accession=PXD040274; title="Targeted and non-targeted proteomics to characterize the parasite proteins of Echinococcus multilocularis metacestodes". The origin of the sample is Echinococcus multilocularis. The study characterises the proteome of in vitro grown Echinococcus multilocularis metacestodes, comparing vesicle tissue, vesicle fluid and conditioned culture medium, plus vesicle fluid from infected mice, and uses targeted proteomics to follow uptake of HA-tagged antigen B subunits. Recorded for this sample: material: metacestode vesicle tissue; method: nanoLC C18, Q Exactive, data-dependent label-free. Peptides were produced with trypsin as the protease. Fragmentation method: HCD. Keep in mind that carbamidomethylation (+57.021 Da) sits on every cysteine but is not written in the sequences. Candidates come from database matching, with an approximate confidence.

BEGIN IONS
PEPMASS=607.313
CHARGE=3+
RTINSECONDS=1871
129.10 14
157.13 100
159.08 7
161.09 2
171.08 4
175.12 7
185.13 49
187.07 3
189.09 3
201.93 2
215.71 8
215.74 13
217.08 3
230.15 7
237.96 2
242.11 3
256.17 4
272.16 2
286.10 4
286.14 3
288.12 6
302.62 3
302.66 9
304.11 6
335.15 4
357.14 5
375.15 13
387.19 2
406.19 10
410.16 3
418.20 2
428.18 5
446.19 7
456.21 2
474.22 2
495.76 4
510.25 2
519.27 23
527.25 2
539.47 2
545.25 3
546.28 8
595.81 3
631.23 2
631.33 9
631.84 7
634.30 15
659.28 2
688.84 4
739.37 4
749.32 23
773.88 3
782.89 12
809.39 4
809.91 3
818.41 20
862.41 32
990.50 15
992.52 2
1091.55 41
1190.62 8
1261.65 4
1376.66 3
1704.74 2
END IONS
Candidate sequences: {"ALASTDAVTKLDDIACR": 0.99}
Elemental formula: C75H130N22O28S | Bonds covered: 15 of 16 | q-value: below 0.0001 | Protein: Sj ts4 protein (EmuJ_000393000, A0A068XWY5) | Species: Echinococcus multilocularis | Neutral mass: 1818.917 Da
Annotation: 157.13: a2; 185.13: b2; 1091.55: y9; 862.41: y7; 749.32: y6; 519.27: y4; 818.41: y15++; 990.50: y8; 634.30: y5; 375.15: internal-ASTD; 782.89: y14++; 406.19: y3; 631.33: y11++; 546.28: y9++; 1190.62: y10; 159.08: internal-AS; 175.12: y1; 230.15: internal-TK; 288.12: internal-TDA; 304.11: internal-STD; 688.84: y12++; 739.37: y13++; 495.76: y8++; 256.17: b3; 335.15: y2; 286.10: internal-STD-H2O; 171.08: internal-ST-H2O; 809.39: y15-H2O++; 1261.65: y11; 187.07: internal-DA; 217.08: internal-TD; 286.14: internal-DAV; 1376.66: y12; 773.88: y14-H2O++; 595.81: y10++; 189.09: internal-ST; 272.16: internal-LAS; 387.19: internal-TDAV; 161.09: internal-ST-CO